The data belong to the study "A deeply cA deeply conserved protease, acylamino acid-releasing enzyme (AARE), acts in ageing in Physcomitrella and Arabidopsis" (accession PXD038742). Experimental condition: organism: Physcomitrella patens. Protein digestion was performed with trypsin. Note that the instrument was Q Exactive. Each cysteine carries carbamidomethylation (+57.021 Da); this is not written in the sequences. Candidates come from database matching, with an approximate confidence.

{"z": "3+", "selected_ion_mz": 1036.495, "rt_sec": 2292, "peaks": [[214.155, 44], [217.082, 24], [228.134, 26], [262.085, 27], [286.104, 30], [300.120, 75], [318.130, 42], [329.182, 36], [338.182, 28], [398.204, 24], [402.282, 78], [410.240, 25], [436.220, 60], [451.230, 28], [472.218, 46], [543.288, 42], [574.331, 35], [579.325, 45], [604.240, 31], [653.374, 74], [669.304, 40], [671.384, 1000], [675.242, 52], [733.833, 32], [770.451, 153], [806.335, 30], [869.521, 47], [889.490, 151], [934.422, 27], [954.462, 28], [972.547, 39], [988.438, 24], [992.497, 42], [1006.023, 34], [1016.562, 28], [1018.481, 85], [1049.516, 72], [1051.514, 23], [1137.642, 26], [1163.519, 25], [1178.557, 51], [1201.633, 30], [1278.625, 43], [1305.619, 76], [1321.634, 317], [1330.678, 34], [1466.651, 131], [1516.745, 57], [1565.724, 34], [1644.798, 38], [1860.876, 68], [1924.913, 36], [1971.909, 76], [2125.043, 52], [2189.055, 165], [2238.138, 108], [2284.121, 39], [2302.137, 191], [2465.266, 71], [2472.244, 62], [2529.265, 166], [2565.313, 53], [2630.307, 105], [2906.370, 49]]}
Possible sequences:
1. TTDCTGGILSIQTDQGEEANM[Oxidation]VVPGDRVK: 0.99
Modifications: oxidation on M21
Molecular formula: C126H211N37O50S2
Monoisotopic mass: 3106.4547 Da
Share of listed intensity explained: 63%
Backbone bonds with an ion: 18 of 28
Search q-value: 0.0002
Peak annotations: 402.282 y3+, 574.331 y5+, 671.384 y6+, 770.451 y7+, 869.521 y8+, 1016.562 y9+, 1201.633 y11+, 1330.678 y12+, 1516.745 y14+, 1644.798 y15+, 1860.876 y17+, 1051.514 y19++, 2189.055 y20+, 2302.137 y21+, 2472.244 y23+, 2529.265 y24+, 2630.307 y25+, 318.130 b3+, 806.335 b8+, 653.374 y6-H2O+, 1137.642 y11-CH4SO+, 1971.909 y18-NH3+, 2125.043 y20-CH4SO+, 2238.138 y21-CH4SO+, 2284.121 y21-H2O+, 2465.266 y24-CH4SO+, 300.120 b3-H2O+, 675.242 b7-H2O+, 988.438 b10-H2O+, 217.082 int(TD), 228.134 int(GGI), 262.085 int(CT), 329.182 int(SIQ)